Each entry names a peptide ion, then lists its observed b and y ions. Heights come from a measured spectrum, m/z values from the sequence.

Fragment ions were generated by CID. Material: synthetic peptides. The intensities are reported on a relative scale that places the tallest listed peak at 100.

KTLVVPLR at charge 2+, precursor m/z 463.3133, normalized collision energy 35
    peak(175.119, 3) [y1+]
    peak(230.150, 7) [b2+]
    peak(242.666, 1) [y4++]
    peak(271.189, 1) [b5++]
    peak(288.203, 1) [y2+]
    peak(292.200, 1) [y5++]
    peak(343.234, 3) [b3+]
    peak(348.742, 1) [y6++]
    peak(376.257, 1) [b7++]
    peak(385.256, 18) [y3+]
    peak(399.266, 1) [y7++]
    peak(442.302, 8) [b4+]
    peak(484.324, 29) [y4+]
    peak(541.371, 7) [b5+]
    peak(583.393, 32) [y5+]
    peak(638.424, 1) [b6+]
    peak(696.477, 59) [y6+]
    peak(751.508, 3) [b7+]
    peak(797.524, 100) [y7+]

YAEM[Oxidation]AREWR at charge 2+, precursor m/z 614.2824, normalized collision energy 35
    peak(175.119, 1) [y1+]
    peak(235.108, 1) [b2+]
    peak(323.675, 1) [y4++]
    peak(359.193, 1) [y5++]
    peak(361.198, 14) [y2+]
    peak(364.150, 1) [b3+]
    peak(432.711, 2) [y6++]
    peak(434.187, 1) [b7++]
    peak(490.241, 1) [y3+]
    peak(497.232, 1) [y7++]
    peak(511.186, 1) [b4+]
    peak(527.227, 1) [b8++]
    peak(582.223, 100) [b5+]
    peak(646.342, 1) [y4+]
    peak(717.379, 1) [y5+]
    peak(738.324, 1) [b6+]
    peak(864.414, 1) [y6+]
    peak(867.367, 12) [b7+]
    peak(993.457, 1) [y7+]
    peak(1053.446, 1) [b8+]
    peak(1064.494, 1) [y8+]

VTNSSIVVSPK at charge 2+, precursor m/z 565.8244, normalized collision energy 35
    peak(201.123, 19) [b2+]
    peak(244.166, 12) [y2+]
    peak(265.171, 1) [y5++]
    peak(315.166, 5) [b3+]
    peak(331.198, 98) [y3+]
    peak(402.198, 13) [b4+]
    peak(430.266, 16) [y4+]
    peak(465.766, 13) [y9++]
    peak(489.230, 8) [b5+]
    peak(516.290, 21) [y10++]
    peak(529.334, 32) [y5+]
    peak(602.314, 10) [b6+]
    peak(642.419, 28) [y6+]
    peak(701.383, 11) [b7+]
    peak(729.451, 29) [y7+]
    peak(800.451, 47) [b8+]
    peak(816.483, 29) [y8+]
    peak(887.483, 7) [b9+]
    peak(930.525, 100) [y9+]
    peak(984.536, 1) [b10+]
    peak(1031.573, 7) [y10+]

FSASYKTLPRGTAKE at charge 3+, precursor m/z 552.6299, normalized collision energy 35
    peak(235.108, 4) [b2+]
    peak(253.134, 1) [y5++]
    peak(276.155, 2) [y2+]
    peak(306.145, 1) [b3+]
    peak(331.185, 1) [y6++]
    peak(347.193, 1) [y3+]
    peak(379.711, 2) [y7++]
    peak(393.177, 2) [b4+]
    peak(393.195, 2) [b7++]
    peak(436.253, 3) [y8++]
    peak(448.240, 1) [y4+]
    peak(486.777, 6) [y9++]
    peak(498.263, 2) [b9++]
    peak(505.262, 3) [y5+]
    peak(550.825, 1) [y10++]
    peak(556.240, 1) [b5+]
    peak(576.314, 3) [b10++]
    peak(604.825, 1) [b11++]
    peak(632.356, 9) [y11++]
    peak(655.349, 2) [b12++]
    peak(661.363, 1) [y6+]
    peak(675.872, 18) [y12++]
    peak(684.335, 1) [b6+]
    peak(690.867, 14) [b13++]
    peak(711.391, 32) [y13++]
    peak(754.907, 100) [y14++]
    peak(754.915, 100) [b14++]
    peak(758.416, 7) [y7+]
    peak(785.383, 2) [b7+]
    peak(871.500, 2) [y8+]
    peak(898.467, 2) [b8+]
    peak(972.547, 4) [y9+]
    peak(1100.642, 1) [y10+]
    peak(1263.706, 1) [y11+]
    peak(1309.690, 1) [b12+]
    peak(1380.727, 1) [b13+]

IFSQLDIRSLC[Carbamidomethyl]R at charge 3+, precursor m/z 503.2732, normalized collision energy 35
    peak(175.119, 1) [y1+]
    peak(261.160, 21) [b2+]
    peak(268.136, 1) [y4++]
    peak(335.150, 1) [y2+]
    peak(346.187, 1) [y5++]
    peak(348.192, 1) [b3+]
    peak(402.729, 100) [y6++]
    peak(448.234, 1) [y3+]
    peak(460.243, 9) [y7++]
    peak(476.250, 2) [b4+]
    peak(487.277, 1) [b8++]
    peak(516.785, 4) [y8++]
    peak(530.793, 1) [b9++]
    peak(535.266, 1) [y4+]
    peak(580.814, 4) [y9++]
    peak(587.335, 1) [b10++]
    peak(589.334, 1) [b5+]
    peak(667.350, 1) [b11++]
    peak(691.367, 1) [y5+]
    peak(697.864, 40) [y11++]
    peak(704.361, 9) [b6+]
    peak(804.451, 1) [y6+]
    peak(817.445, 1) [b7+]
    peak(919.478, 1) [y7+]
    peak(973.547, 1) [b8+]
    peak(1032.562, 1) [y8+]
    peak(1060.579, 1) [b9+]

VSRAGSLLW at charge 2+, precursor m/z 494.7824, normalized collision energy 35
    peak(187.108, 1) [b2+]
    peak(205.097, 41) [y1+]
    peak(318.181, 17) [y2+]
    peak(336.195, 1) [b7++]
    peak(343.209, 5) [b3+]
    peak(392.737, 7) [b8++]
    peak(414.246, 1) [b4+]
    peak(431.265, 1) [y3+]
    peak(445.248, 1) [y8++]
    peak(471.267, 2) [b5+]
    peak(518.297, 1) [y4+]
    peak(558.299, 2) [b6+]
    peak(575.319, 1) [y5+]
    peak(646.356, 2) [y6+]
    peak(671.383, 17) [b7+]
    peak(784.468, 100) [b8+]
    peak(802.457, 2) [y7+]
    peak(889.489, 1) [y8+]

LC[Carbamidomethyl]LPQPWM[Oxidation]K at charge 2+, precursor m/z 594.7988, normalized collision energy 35
    peak(274.122, 32) [b2+]
    peak(289.144, 1) [y4++]
    peak(294.148, 2) [y2+]
    peak(387.206, 30) [b3+]
    peak(401.699, 2) [y6++]
    peak(458.241, 4) [y7++]
    peak(480.228, 1) [y3+]
    peak(484.259, 1) [b4+]
    peak(538.257, 7) [y8++]
    peak(577.280, 38) [y4+]
    peak(612.317, 15) [b5+]
    peak(705.339, 2) [y5+]
    peak(709.370, 1) [b6+]
    peak(802.392, 100) [y6+]
    peak(895.449, 2) [b7+]
    peak(915.476, 41) [y7+]
    peak(1042.485, 6) [b8+]
    peak(1075.506, 1) [y8+]

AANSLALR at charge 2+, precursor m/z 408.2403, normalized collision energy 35
    peak(143.081, 19) [b2+]
    peak(175.119, 11) [y1+]
    peak(257.124, 9) [b3+]
    peak(280.182, 1) [y5++]
    peak(288.203, 20) [y2+]
    peak(337.203, 49) [y6++]
    peak(344.156, 21) [b4+]
    peak(359.240, 100) [y3+]
    peak(372.722, 6) [y7++]
    peak(457.241, 47) [b5+]
    peak(472.324, 35) [y4+]
    peak(528.278, 10) [b6+]
    peak(559.356, 37) [y5+]
    peak(641.362, 8) [b7+]
    peak(673.399, 74) [y6+]
    peak(744.436, 2) [y7+]

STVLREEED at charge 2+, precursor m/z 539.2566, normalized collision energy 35
    peak(189.087, 12) [b2+]
    peak(263.087, 15) [y2+]
    peak(279.174, 1) [b5++]
    peak(288.155, 13) [b3+]
    peak(339.140, 1) [y5++]
    peak(343.695, 1) [b6++]
    peak(392.130, 4) [y3+]
    peak(401.239, 13) [b4+]
    peak(408.217, 5) [b7++]
    peak(445.217, 37) [y7++]
    peak(472.738, 100) [b8++]
    peak(495.741, 4) [y8++]
    peak(521.173, 27) [y4+]
    peak(557.341, 23) [b5+]
    peak(677.274, 42) [y5+]
    peak(686.383, 13) [b6+]
    peak(790.358, 56) [y6+]
    peak(815.426, 67) [b7+]
    peak(889.426, 53) [y7+]
    peak(944.468, 27) [b8+]
    peak(990.474, 1) [y8+]

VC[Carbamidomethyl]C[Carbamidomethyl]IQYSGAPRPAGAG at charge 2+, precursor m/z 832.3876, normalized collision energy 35
    peak(260.106, 2) [b2+]
    peak(275.135, 1) [y4+]
    peak(372.188, 4) [y5+]
    peak(377.204, 1) [y9++]
    peak(420.137, 6) [b3+]
    peak(502.251, 1) [y11++]
    peak(528.289, 2) [y6+]
    peak(533.221, 6) [b4+]
    peak(566.281, 1) [y12++]
    peak(622.823, 1) [y13++]
    peak(625.342, 100) [y7+]
    peak(646.797, 2) [b11++]
    peak(661.280, 9) [b5+]
    peak(695.324, 2) [b12++]
    peak(696.379, 17) [y8+]
    peak(702.838, 9) [y14++]
    peak(730.842, 16) [b13++]
    peak(753.400, 28) [y9+]
    peak(759.353, 6) [b14++]
    peak(782.853, 3) [y15++]
    peak(794.872, 14) [b15++]
    peak(824.343, 4) [b6+]
    peak(840.432, 27) [y10+]
    peak(911.375, 7) [b7+]
    peak(968.396, 6) [b8+]
    peak(1003.496, 32) [y11+]
    peak(1039.434, 51) [b9+]
    peak(1131.554, 24) [y12+]
    peak(1136.486, 1) [b10+]
    peak(1244.638, 7) [y13+]
    peak(1292.587, 9) [b11+]
    peak(1389.640, 1) [b12+]
    peak(1404.669, 8) [y14+]
    peak(1460.677, 1) [b13+]
    peak(1564.699, 1) [y15+]

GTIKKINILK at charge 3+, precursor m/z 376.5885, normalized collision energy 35
    peak(147.113, 20) [y1+]
    peak(159.076, 8) [b2+]
    peak(187.144, 2) [y3++]
    peak(244.166, 1) [y4++]
    peak(260.197, 11) [y2+]
    peak(264.679, 1) [b5++]
    peak(272.160, 1) [b3+]
    peak(300.708, 12) [y5++]
    peak(321.221, 3) [b6++]
    peak(364.755, 93) [y6++]
    peak(373.281, 2) [y3+]
    peak(378.242, 1) [b7++]
    peak(400.255, 1) [b4+]
    peak(428.803, 68) [y7++]
    peak(434.784, 9) [b8++]
    peak(485.345, 72) [y8++]
    peak(487.324, 29) [y4+]
    peak(491.326, 100) [b9++]
    peak(528.350, 7) [b5+]
    peak(535.868, 3) [y9++]
    peak(600.408, 12) [y5+]
    peak(641.434, 2) [b6+]
    peak(728.503, 16) [y6+]
    peak(755.477, 1) [b7+]
    peak(856.598, 1) [y7+]
    peak(868.561, 1) [b8+]

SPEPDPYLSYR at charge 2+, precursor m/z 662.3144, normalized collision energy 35
    peak(185.092, 1) [b2+]
    peak(314.135, 22) [b3+]
    peak(338.182, 5) [y2+]
    peak(351.184, 1) [y5++]
    peak(399.711, 6) [y6++]
    peak(411.187, 1) [b4+]
    peak(425.214, 22) [y3+]
    peak(457.224, 2) [y7++]
    peak(505.751, 12) [y8++]
    peak(526.214, 23) [b5+]
    peak(538.298, 11) [y4+]
    peak(570.272, 5) [y9++]
    peak(618.798, 11) [y10++]
    peak(623.267, 1) [b6+]
    peak(701.362, 2) [y5+]
    peak(786.330, 1) [b7+]
    peak(798.414, 52) [y6+]
    peak(899.415, 4) [b8+]
    peak(913.441, 5) [y7+]
    peak(986.447, 1) [b9+]
    peak(1010.494, 100) [y8+]
    peak(1139.537, 8) [y9+]
    peak(1149.510, 1) [b10+]
    peak(1236.589, 1) [y10+]

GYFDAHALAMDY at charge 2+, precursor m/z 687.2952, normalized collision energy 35
    peak(221.092, 2) [b2+]
    peak(297.108, 72) [y2+]
    peak(346.145, 1) [b6++]
    peak(368.160, 2) [b3+]
    peak(428.149, 24) [y3+]
    peak(438.206, 1) [b8++]
    peak(446.205, 1) [y8++]
    peak(473.725, 3) [b9++]
    peak(483.187, 2) [b4+]
    peak(499.186, 25) [y4+]
    peak(503.719, 1) [y9++]
    peak(539.245, 9) [b10++]
    peak(554.225, 2) [b5+]
    peak(577.253, 13) [y10++]
    peak(596.758, 73) [b11++]
    peak(612.270, 3) [y5+]
    peak(691.283, 1) [b6+]
    peak(762.321, 5) [b7+]
    peak(820.366, 4) [y7+]
    peak(875.405, 76) [b8+]
    peak(891.403, 4) [y8+]
    peak(946.442, 66) [b9+]
    peak(1006.430, 8) [y9+]
    peak(1077.482, 100) [b10+]
    peak(1153.498, 6) [y10+]
    peak(1192.509, 22) [b11+]
    peak(1316.562, 1) [y11+]

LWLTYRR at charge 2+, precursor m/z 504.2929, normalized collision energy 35
    peak(175.119, 47) [y1+]
    peak(298.169, 54) [y4++]
    peak(300.171, 100) [b2+]
    peak(331.220, 4) [y2+]
    peak(354.711, 36) [y5++]
    peak(413.255, 12) [b3+]
    peak(417.237, 28) [b6++]
    peak(447.751, 74) [y6++]
    peak(494.283, 48) [y3+]
    peak(514.302, 2) [b4+]
    peak(595.331, 44) [y4+]
    peak(677.366, 7) [b5+]
    peak(708.415, 71) [y5+]
    peak(833.467, 74) [b6+]
    peak(894.494, 3) [y6+]